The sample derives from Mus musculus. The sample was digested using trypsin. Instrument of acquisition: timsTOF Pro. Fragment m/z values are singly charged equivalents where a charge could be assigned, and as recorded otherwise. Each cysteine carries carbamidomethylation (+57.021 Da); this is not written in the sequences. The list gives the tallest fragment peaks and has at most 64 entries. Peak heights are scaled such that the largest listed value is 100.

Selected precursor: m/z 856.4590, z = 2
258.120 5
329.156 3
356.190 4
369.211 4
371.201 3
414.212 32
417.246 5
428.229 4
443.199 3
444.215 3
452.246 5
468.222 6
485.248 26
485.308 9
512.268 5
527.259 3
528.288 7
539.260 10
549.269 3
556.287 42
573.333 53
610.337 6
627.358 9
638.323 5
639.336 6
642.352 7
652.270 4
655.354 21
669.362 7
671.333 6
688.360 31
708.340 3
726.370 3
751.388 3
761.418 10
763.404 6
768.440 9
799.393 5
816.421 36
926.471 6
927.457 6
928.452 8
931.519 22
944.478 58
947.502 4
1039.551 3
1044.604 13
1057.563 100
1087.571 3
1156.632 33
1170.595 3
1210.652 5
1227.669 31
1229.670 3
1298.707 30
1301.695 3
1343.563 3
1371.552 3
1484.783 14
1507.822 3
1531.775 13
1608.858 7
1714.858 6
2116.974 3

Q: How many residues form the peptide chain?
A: Peptide length = 15 residues.

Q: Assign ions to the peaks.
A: 417.25: y3, 573.33: y5, 688.36: y6, 816.42: y7, 944.48: y8, 1057.56: y9, 1156.63: y10, 1227.67: y11, 1298.71: y12, 1484.78: y13, 414.21: b3, 485.25: b4, 556.29: b5, 655.35: b6, 768.44: b7, 671.33: y6-17, 799.39: y7-17, 926.47: y8-18, 927.46: y8-17, 1039.55: y9-18, 1210.65: y11-17, 468.22: b4-17, 539.26: b5-17, 638.32: b6-17, 528.29: a5, 627.36: a6, 428.23: int WAAV

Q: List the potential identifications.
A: NLWAAVLQQN[+0.9840]GVLER (99%)

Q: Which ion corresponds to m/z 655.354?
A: m/z 655.354: b6, the first 6 residues (NLWAAV), charge 1+.

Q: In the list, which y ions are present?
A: y3, y5, y6, y7, y8, y9, y10, y11, y12 and y13.

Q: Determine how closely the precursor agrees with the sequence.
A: theoretical_mz=856.4599; error=-1.1 ppm.

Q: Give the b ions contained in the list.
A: b3, b4, b5, b6 and b7.